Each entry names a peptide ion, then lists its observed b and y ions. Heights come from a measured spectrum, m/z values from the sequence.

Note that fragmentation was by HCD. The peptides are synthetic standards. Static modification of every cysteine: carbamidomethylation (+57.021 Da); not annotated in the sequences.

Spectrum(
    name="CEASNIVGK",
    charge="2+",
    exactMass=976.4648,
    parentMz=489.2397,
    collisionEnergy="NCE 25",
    mz=np.array([147.113, 204.134, 290.081, 303.203, 344.703, 361.118, 416.287, 448.150, 530.330, 562.193, 617.362, 675.277, 688.399, 774.345, 817.441]),
    intensity=np.array([5, 44, 49, 21, 1, 17, 4, 2, 7, 4, 32, 9, 100, 4, 12]),
    ion=["y1", "y2", "b2", "y3", "y7²⁺", "b3", "y4", "b4", "y5", "b5", "y6", "b6", "y7", "b7", "y8"]
)

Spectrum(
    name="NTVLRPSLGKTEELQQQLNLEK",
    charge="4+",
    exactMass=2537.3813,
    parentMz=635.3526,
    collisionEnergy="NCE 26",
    mz=np.array([147.113, 216.098, 276.155, 308.687, 315.166, 389.239, 436.745, 500.775, 503.282, 513.623, 556.309, 584.352, 598.995, 616.366, 641.681, 704.387, 713.388, 742.081, 744.425, 755.085, 769.930, 775.104, 808.787, 829.441, 833.960, 872.484, 897.989, 962.018, 978.026, 1000.542, 1113.626]),
    intensity=np.array([10, 30, 5, 1, 5, 5, 4, 4, 16, 4, 5, 5, 3, 30, 3, 7, 4, 55, 29, 1, 11, 100, 21, 1, 10, 30, 4, 3, 3, 5, 1]),
    ion=["y1", "b2", "y2", "y5²⁺", "b3", "y3", "y7²⁺", "y8²⁺", "y4", "b14³⁺", "b15³⁺", "b5", "b16³⁺", "y5", "b17³⁺", "y18³⁺", "b13²⁺", "y19³⁺", "y6", "b20³⁺", "b14²⁺", "y20³⁺", "y21³⁺", "y14²⁺", "b15²⁺", "y7", "b16²⁺", "b17²⁺", "y17²⁺", "y8", "y9"]
)

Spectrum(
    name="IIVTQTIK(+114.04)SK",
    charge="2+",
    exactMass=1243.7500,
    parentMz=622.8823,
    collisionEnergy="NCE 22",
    mz=np.array([147.113, 227.175, 234.145, 326.244, 409.740, 427.292, 460.264, 476.283, 509.798, 555.350, 566.340, 589.367, 656.398, 690.414, 769.482, 818.473, 919.521, 1011.620, 1018.589, 1098.652, 1131.673]),
    intensity=np.array([3, 71, 13, 25, 2, 10, 7, 15, 49, 6, 15, 13, 6, 29, 3, 24, 77, 9, 100, 3, 3]),
    ion=["y1", "b2", "y2", "b3", "y6²⁺", "b4", "y7²⁺", "y3", "y8²⁺", "b5", "y9²⁺", "y4", "b6", "y5", "b7", "y6", "y7", "b8", "y8", "b9", "y9"]
)

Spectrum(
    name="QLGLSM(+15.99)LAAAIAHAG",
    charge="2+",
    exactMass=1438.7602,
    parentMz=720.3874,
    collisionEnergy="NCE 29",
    mz=np.array([242.150, 284.135, 299.171, 355.172, 412.255, 468.257, 471.247, 499.287, 514.763, 539.294, 571.305, 599.816, 610.331, 646.323, 647.353, 656.358, 681.368, 682.871, 759.407, 794.452, 830.444, 901.481, 941.487, 972.518, 1028.519, 1141.603, 1198.625, 1311.709]),
    intensity=np.array([73, 84, 43, 71, 22, 45, 8, 7, 18, 54, 8, 9, 80, 4, 9, 16, 100, 8, 9, 67, 5, 5, 45, 10, 93, 14, 81, 6]),
    ion=["b2", "y3", "b3", "y4", "b4", "y5", "y10²⁺", "b5", "y11²⁺", "y6", "y12²⁺", "y13²⁺", "y7", "b6", "b13²⁺", "y14²⁺", "y8", "b14²⁺", "b7", "y9", "b8", "b9", "y10", "b10", "y11", "y12", "y13", "y14"]
)

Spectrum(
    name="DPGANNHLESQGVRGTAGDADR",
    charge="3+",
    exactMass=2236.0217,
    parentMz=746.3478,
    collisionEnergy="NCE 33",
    mz=np.array([175.119, 213.087, 270.108, 341.146, 361.183, 455.188, 645.313, 709.835, 762.338, 766.377, 766.864, 834.906, 881.417, 891.927, 948.949, 974.449, 984.468, 1012.978]),
    intensity=np.array([78, 17, 28, 11, 69, 17, 61, 64, 19, 100, 58, 61, 28, 31, 50, 17, 22, 36]),
    ion=["y1", "b2", "b3", "b4", "y3", "b5", "y13²⁺", "y14²⁺", "y8", "y15²⁺", "b15²⁺", "y16²⁺", "b18²⁺", "y17²⁺", "y18²⁺", "b20²⁺", "y19²⁺", "y20²⁺"]
)

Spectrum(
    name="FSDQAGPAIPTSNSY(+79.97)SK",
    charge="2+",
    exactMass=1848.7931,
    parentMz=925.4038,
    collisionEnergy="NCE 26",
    mz=np.array([234.145, 235.108, 350.135, 477.174, 478.193, 549.230, 564.207, 606.252, 622.782, 651.292, 678.249, 750.840, 765.281, 774.342, 866.329, 887.426, 963.382, 1076.466, 1147.503, 1244.556, 1301.577, 1372.614, 1373.633]),
    intensity=np.array([1, 2, 2, 2, 6, 10, 3, 6, 2, 1, 2, 1, 4, 8, 2, 24, 100, 9, 3, 18, 22, 7, 2]),
    ion=["y2", "b2", "b3", "y3", "b4", "b5", "y4", "b6", "y11²⁺", "y12²⁺", "y5", "y14²⁺", "y6", "b8", "y7", "b9", "y8", "y9", "y10", "y11", "y12", "y13", "b14"]
)

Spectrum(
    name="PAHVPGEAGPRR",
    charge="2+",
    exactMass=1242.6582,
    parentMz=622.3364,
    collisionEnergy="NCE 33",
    mz=np.array([169.097, 175.119, 306.156, 405.224, 420.228, 469.762, 538.291, 556.331, 573.810, 688.341, 742.395, 839.448, 938.517, 1069.554]),
    intensity=np.array([3, 29, 70, 53, 10, 6, 23, 14, 14, 8, 5, 100, 9, 15]),
    ion=["b2", "y1", "b3", "b4", "y8²⁺", "y9²⁺", "y10²⁺", "y5", "y11²⁺", "b7", "y7", "y8", "y9", "b11"]
)